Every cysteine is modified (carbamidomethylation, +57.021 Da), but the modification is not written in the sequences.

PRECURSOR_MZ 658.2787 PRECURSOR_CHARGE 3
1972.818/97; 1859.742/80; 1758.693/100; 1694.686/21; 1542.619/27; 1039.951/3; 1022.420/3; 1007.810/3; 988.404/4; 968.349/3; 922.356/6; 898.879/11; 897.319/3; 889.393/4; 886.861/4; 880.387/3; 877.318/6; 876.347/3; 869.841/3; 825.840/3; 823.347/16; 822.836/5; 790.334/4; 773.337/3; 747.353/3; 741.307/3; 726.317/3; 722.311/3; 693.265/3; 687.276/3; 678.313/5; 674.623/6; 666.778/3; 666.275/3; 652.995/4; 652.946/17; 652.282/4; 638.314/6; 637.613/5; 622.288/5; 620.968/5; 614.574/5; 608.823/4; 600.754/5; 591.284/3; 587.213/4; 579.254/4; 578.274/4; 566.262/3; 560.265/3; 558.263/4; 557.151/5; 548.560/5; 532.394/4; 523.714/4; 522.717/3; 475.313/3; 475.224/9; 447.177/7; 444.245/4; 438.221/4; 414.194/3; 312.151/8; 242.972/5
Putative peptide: LTDTFM[Oxidation]GFHCGNTPACK (90%)
Modifications: oxidation on M6; Monoisotopic mass: 1971.8277 Da; Precursor mass error: -6.8 ppm; Matched intensity: 60%; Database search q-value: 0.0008; Observed mass: 1971.814 Da; Order taken from the database: M6-F8, H9-K17
Peak annotations:
1972.818/97 [prec]; 1859.742/80 [y_16]; 1758.693/100 [y_15]; 1694.686/21 [y_15-CH4SO]; 1542.619/27 [y_13]; 1039.951/3 [none]; 1022.420/3 [none]; 1007.810/3 [none]; 988.404/4 [none]; 968.349/3 [none]; 922.356/6 [none]; 898.879/11 [none]; 897.319/3 [none]; 889.393/4 [none]; 886.861/4 [none]; 880.387/3 [none]; 877.318/6 [none]; 876.347/3 [none]; 869.841/3 [none]; 825.840/3 [none]; 823.347/16 [none]; 822.836/5 [none]; 790.334/4 [none]; 773.337/3 [none]; 747.353/3 [none]; 741.307/3 [none]; 726.317/3 [none]; 722.311/3 [none]; 693.265/3 [none]; 687.276/3 [none]; 678.313/5 [none]; 674.623/6 [none]; 666.778/3 [none]; 666.275/3 [none]; 652.995/4 [none]; 652.946/17 [none]; 652.282/4 [prec-H2O(3+)]; 638.314/6 [none]; 637.613/5 [none]; 622.288/5 [none]; 620.968/5 [none]; 614.574/5 [none]; 608.823/4 [none]; 600.754/5 [none]; 591.284/3 [none]; 587.213/4 [none]; 579.254/4 [none]; 578.274/4 [b_5]; 566.262/3 [none]; 560.265/3 [b_5-H2O]; 558.263/4 [y_5-H2O]; 557.151/5 [none]; 548.560/5 [y_14(3+)]; 532.394/4 [none]; 523.714/4 [none]; 522.717/3 [y_9(2+)]; 475.313/3 [none]; 475.224/9 [none]; 447.177/7 [none]; 444.245/4 [none]; 438.221/4 [none]; 414.194/3 [none]; 312.151/8 [b_3-H2O]; 242.972/5 [none]

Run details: Enzymatic digestion was performed using trypsin.